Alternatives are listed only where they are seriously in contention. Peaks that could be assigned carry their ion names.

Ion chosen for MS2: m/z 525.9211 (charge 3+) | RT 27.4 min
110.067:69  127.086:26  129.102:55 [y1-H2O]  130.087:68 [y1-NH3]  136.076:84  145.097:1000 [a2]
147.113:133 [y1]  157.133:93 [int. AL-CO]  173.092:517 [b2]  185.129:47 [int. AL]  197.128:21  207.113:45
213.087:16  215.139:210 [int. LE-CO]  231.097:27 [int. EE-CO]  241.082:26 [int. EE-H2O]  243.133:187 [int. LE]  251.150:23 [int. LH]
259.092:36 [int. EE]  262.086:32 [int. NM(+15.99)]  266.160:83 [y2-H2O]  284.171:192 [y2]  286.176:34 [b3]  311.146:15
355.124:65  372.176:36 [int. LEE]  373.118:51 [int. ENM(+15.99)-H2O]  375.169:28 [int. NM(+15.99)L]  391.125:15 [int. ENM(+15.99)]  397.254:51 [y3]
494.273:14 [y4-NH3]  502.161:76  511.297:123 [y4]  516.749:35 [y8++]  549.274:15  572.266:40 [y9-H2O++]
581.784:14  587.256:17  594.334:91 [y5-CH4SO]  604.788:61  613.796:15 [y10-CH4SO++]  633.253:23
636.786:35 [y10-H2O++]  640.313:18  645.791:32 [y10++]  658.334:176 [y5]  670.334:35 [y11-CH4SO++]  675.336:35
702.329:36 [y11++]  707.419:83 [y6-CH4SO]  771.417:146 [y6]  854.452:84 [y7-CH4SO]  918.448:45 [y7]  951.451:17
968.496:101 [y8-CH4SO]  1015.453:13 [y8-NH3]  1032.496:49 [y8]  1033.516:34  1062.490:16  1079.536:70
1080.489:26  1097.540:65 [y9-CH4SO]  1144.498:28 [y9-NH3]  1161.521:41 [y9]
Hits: {"TALEENM(+15.99)LM(+15.99)NLHK": "99%"}
Intensity explained: 85%
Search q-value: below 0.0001
From protein: MPN domain-containing protein (SMACR_01502, A0A8S8ZL55)
Location: 211-223
Order not shown by the fragments: T1-A2

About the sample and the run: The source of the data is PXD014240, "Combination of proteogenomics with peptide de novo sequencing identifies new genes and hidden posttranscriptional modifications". The origin of the sample is Sordaria macrospora. Conditions of this sample: strain: R19027 (wild type); genotype: wild type; genome: PRJNA391581; material: mycelium; time: 7 days; medium: BMM liquid medium; method: trypsin digestion, pH 8. The digestion used trypsin.